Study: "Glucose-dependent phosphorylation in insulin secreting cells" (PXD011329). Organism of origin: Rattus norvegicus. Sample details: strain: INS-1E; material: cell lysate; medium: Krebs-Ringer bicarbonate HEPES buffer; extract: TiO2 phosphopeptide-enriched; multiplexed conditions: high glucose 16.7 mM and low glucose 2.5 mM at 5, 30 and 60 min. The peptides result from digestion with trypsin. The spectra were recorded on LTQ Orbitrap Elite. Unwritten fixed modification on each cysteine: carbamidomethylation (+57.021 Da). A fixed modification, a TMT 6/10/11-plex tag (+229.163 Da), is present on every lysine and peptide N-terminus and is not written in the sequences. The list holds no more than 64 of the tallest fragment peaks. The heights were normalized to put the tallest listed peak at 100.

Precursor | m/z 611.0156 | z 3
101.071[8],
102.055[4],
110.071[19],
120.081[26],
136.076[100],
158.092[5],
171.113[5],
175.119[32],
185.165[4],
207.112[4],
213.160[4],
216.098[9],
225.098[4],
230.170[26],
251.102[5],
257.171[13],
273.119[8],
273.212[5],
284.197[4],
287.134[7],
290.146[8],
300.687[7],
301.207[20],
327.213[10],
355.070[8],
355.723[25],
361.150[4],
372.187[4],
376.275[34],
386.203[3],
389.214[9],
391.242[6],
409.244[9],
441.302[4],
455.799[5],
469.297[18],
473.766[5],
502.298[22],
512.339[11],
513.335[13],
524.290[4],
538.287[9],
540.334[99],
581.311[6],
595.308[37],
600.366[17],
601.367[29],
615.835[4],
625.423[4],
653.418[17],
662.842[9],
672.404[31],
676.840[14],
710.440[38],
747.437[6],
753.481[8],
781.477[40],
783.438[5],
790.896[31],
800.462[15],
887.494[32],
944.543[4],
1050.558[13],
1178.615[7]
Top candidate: APAAIGAYSQAVLVDR
Estimated probability: 99%
Alternative assignments: nothing close
Mods: only the fixed ones
Chemical formula: C79[13C]4H136N21[15N]O24
Theoretical neutral mass: 1830.0202 Da
Precursor error: +2.6 ppm
Bonds covered: 14 of 15
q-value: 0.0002
Neutral mass: 1830.025 Da
Fragment ions: 101.071 = immonium Q | 136.076 = immonium Y | 158.092 = y1-17 | 171.113 = internal IG | 175.119 = y1 | 185.165 = internal VL-28 | 213.160 = internal VL | 216.098 = internal SQ | 230.170 = whole tag | 251.102 = internal YS | 273.119 = y2-17 | 273.212 = a1 | 284.197 = internal AVL | 287.134 = internal SQA | 290.146 = y2 | 301.207 = b1 | 372.187 = y3-17 | 386.203 = internal SQAV | 389.214 = y3 | 441.302 = a3 | 469.297 = b3 | 502.298 = y4 | 512.339 = a4 | 540.334 = b4 | 601.367 = y5 | 625.423 = a5 | 653.418 = b5 | 672.404 = y6 | 710.440 = b6 | 753.481 = a7 | 781.477 = b7 | 783.438 = y7-17 | 800.462 = y7 | 887.494 = y8 | 944.543 = b8 | 1050.558 = y9 | 1178.615 = y11